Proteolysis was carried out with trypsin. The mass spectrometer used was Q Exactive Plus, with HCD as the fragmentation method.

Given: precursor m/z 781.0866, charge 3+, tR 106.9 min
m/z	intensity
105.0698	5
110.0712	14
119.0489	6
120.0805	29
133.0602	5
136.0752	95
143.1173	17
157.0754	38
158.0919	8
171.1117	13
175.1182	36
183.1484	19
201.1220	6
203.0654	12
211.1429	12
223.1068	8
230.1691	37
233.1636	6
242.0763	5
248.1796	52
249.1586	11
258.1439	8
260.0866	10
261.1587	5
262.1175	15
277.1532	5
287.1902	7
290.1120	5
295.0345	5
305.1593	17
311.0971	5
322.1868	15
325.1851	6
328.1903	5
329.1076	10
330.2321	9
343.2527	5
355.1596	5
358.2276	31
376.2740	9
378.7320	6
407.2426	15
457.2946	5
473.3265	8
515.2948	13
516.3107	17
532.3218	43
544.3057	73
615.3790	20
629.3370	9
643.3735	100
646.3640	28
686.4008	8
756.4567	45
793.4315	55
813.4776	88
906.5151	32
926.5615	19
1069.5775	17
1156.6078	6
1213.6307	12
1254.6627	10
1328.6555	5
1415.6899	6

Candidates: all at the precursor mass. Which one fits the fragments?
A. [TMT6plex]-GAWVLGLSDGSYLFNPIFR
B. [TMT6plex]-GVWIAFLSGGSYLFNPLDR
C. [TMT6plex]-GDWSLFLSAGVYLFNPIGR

A, peptide [TMT6plex]-GAWVLGLSDGSYLFNPIFR. The matched b and y ions number 18 for A, 3 for B and 2 for C.

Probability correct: 99%
Peaks accounted for:
- y1, 175.1182
- y2, 322.1868
- y4, 532.3218
- y5, 646.3640
- y6, 793.4315
- y7, 906.5151
- y8, 1069.5775
- y9, 1156.6078
- y10, 1213.6307
- y11, 1328.6555
- y12, 1415.6899
- b1, 287.1902
- b2, 358.2276
- b3, 544.3057
- b4, 643.3735
- b5, 756.4567
- b6, 813.4776
- b7, 926.5615
- y1-17, 158.0919
- y2-17, 305.1593
- y4-17, 515.2948
- y5-17, 629.3370
- b11-18, 1254.6627
- a2, 330.2321
- a3, 516.3107
- a4, 615.3790
- internal-LG-28, 143.1173
- internal-LG, 171.1117
- internal-PI-28, 183.1484
- internal-LS, 201.1220
- internal-SD, 203.0654
- internal-PI, 211.1429
- internal-LF-28, 233.1636
- internal-SDG-18, 242.0763
- internal-YL-28, 249.1586
- internal-GLS, 258.1439
- internal-SDG, 260.0866
- internal-LF, 261.1587
- internal-FN, 262.1175
- internal-YL, 277.1532
- internal-NPI, 325.1851
- imm F, 120.0805
- imm Y, 136.0752
- intact tag, 230.1691